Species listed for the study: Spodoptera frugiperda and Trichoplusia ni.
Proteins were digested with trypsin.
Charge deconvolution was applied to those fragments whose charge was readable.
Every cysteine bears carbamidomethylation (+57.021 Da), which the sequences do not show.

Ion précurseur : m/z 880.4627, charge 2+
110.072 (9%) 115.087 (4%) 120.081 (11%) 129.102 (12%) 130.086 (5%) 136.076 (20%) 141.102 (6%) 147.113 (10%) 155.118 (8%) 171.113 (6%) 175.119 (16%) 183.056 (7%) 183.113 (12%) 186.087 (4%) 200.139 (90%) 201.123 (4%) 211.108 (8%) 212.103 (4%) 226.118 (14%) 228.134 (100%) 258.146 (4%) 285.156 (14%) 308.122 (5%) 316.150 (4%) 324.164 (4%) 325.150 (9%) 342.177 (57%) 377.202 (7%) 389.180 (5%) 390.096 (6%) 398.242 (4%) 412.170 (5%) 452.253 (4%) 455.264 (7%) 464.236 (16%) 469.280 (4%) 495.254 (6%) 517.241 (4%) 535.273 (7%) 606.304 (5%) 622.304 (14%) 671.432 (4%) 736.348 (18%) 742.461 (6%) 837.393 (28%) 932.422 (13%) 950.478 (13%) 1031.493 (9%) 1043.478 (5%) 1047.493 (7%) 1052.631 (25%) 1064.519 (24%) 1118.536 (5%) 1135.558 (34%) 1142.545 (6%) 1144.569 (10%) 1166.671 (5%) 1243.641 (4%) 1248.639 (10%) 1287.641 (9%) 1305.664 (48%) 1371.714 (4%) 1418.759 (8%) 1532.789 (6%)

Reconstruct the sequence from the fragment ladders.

Precursor m/z 880.4627, charge 2+, neutral mass 1758.911 Da.

y ions in order from the C-terminus, measured from water plus a proton (19.018):
y1 147.113: +128.095 = K
y3 377.202: +230.089 = possibly E + T, or M + V
y4 464.236: +87.034 = S
y5 535.273: +71.037 = A
y6 622.304: +87.031 = S
y7 736.348: +114.044 = N
y8 837.393: +101.045 = T
y9 950.478: +113.085 = L/I
y10 1064.519: +114.041 = N
y11 1135.558: +71.039 = A
y12 1248.639: +113.081 = L/I
y13 1305.664: +57.025 = G
y14 1418.759: +113.095 = L/I
y15 1532.789: +114.030 = N
The gap from the last y ion to the whole peptide (MH+) is 227.13, which corresponds to possibly A + R, or L/I + N, or Q + V

b ladder from the N-terminus, baseline proton = 1.007:
b2 228.134: +227.127 = possibly A + R, or L/I + N, or Q + V
b3 342.177: +114.043 = N
b4 455.264: +113.087 = L/I

What the steps support is <227.127>NLGLANLTNSAS<230.089>K; they leave the rest open. Leu and Ile weigh the same, so both are written L.

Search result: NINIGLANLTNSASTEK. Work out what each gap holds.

Gap 227.127 -> NI (227.127)
Gap 230.089 -> TE (230.090)
Whole peptide: calculated 1758.911 Da, measured 1758.911.

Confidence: secure, 99%
Identified fragments:
147.11	y1
377.20	y3
464.24	y4
535.27	y5
622.30	y6
736.35	y7
837.39	y8
950.48	y9
1064.52	y10
1135.56	y11
1248.64	y12
1305.66	y13
1418.76	y14
1532.79	y15
228.13	b2
342.18	b3
455.26	b4
129.10	y1-18
130.09	y1-17
258.15	y2-18
1047.49	y10-17
1118.54	y11-17
211.11	b2-17
324.16	b3-18
325.15	b3-17
495.25	b5-17
200.14	a2
171.11	int. IG
186.09	int. AN
285.16	int. NIG
398.24	int. INIG